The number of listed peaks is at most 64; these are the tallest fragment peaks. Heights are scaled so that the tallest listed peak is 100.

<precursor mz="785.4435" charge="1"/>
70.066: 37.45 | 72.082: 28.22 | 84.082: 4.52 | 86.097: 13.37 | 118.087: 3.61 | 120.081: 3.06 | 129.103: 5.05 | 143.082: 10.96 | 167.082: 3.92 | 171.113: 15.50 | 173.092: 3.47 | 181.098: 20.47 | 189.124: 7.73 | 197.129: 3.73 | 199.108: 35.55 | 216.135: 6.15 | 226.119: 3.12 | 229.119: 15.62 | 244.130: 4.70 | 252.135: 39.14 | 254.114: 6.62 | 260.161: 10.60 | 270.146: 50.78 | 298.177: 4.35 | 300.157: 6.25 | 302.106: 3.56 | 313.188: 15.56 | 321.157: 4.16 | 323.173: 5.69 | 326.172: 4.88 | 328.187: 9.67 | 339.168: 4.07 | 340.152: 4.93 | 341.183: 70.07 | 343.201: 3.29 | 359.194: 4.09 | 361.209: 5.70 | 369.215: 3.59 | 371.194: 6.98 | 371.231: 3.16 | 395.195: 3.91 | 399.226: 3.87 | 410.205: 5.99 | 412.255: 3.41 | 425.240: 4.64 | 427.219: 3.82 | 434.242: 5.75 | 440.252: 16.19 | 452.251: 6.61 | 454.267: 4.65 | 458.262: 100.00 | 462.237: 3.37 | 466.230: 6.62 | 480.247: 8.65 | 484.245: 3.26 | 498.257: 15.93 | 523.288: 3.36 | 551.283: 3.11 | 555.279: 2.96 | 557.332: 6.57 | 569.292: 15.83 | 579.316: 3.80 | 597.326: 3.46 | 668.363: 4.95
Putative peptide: LDVPTAAV
Conf.: 99%
Mods: none; Monoisotopic mass: 784.4331 Da; Error: +4.0 ppm; Intensity explained: 64%; Bonds covered: 6 of 7; Organism: Homo sapiens; Residues whose order the peaks leave open: L1-D2
Ions assigned: [(70.066, "immonium P"), (72.082, "immonium V"), (86.097, "immonium L/I"), (118.087, "y(1)"), (171.113, "y(2)-H2O"), (189.124, "y(2)"), (226.119, "internal TAA-H2O"), (229.119, "b(2)"), (244.130, "internal TAA"), (252.135, "internal PTA-H2O"), (260.161, "y(3)"), (270.146, "internal PTA"), (298.177, "internal VPT"), (328.187, "b(3)"), (341.183, "internal PTAA"), (343.201, "y(4)-H2O"), (361.209, "y(4)"), (369.215, "internal VPTA"), (425.240, "b(4)"), (440.252, "y(5)-H2O"), (458.262, "y(5)"), (557.332, "y(6)"), (579.316, "b(6)-H2O"), (597.326, "b(6)"), (668.363, "b(7)")]

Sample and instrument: Species of origin: Homo sapiens. The study examines how knocking out single genes of the HLA class I antigen processing and presentation machinery (B2M, TAP1, TAP2, TAPBP, IRF2, PDIA3, ERAP1, GANAB, SPPL3, CANX, CALR) in isogenic HAP1 cells changes the presented immunopeptidome compared with wild type cells. Three biological replicates per clone were immunoprecipitated for HLA-I peptides and measured by DDA and DIA, alongside shotgun proteomics. Experimental condition: strain: HAP1; material: cultured cells; extract: HLA class I immunopeptides (W6/32 immunoprecipitation). The spectra come from peptides that were not subjected to protease digestion. Acquisition: HCD on Q Exactive HF.